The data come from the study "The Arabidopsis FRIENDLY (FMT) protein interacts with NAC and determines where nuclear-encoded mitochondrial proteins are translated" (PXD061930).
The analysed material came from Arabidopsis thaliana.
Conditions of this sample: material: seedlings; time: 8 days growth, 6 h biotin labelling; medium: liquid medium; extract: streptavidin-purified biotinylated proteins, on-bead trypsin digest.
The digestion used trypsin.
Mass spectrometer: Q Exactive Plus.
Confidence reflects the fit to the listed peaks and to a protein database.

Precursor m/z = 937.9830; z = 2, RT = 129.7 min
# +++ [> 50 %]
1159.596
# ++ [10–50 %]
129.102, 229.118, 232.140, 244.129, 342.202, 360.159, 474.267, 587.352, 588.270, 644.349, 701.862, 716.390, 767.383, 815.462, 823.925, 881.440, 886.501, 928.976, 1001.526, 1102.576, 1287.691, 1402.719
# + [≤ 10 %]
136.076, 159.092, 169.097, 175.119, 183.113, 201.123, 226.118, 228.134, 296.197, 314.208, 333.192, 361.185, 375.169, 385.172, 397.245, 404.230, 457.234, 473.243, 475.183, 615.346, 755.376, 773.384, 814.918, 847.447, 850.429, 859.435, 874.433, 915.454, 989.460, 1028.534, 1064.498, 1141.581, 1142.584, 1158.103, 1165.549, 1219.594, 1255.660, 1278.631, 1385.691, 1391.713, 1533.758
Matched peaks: 175.12 is y1 | 201.12 is a2 | 229.12 is b2 | 232.14 is y2 | 244.13 is DK internal | 314.21 is a3 | 342.20 is b3 | 360.16 is DLM internal | 361.19 is y3 | 375.17 is MDK internal | 473.24 is b4 | 474.27 is y4 | 475.18 is DLMD internal | 587.35 is y5 | 588.27 is b5 | 644.35 is y12^2 | 701.86 is y13^2 | 716.39 is y6 | 755.38 is b7-H2O | 767.38 is y14^2 | 773.38 is b7 | 814.92 is y15-H2O^2 | 815.46 is y7 | 823.93 is y15^2 | 874.43 is b8 | 881.44 is y16^2 | 886.50 is y8 | 928.98 is precursor-H2O^2 | 989.46 is b9 | 1001.53 is y9 | 1102.58 is y10 | 1141.58 is y11-H2O | 1159.60 is y11 | 1287.69 is y12 | 1385.69 is y13-NH3 | 1402.72 is y13 | 1533.76 is y14
Rank 1: IDLMDKGTDAVEILEGR (confidence 99%)
Precursor mass error: +3.2 ppm | Intensity explained: 81% | Backbone bonds with an ion: 16 of 16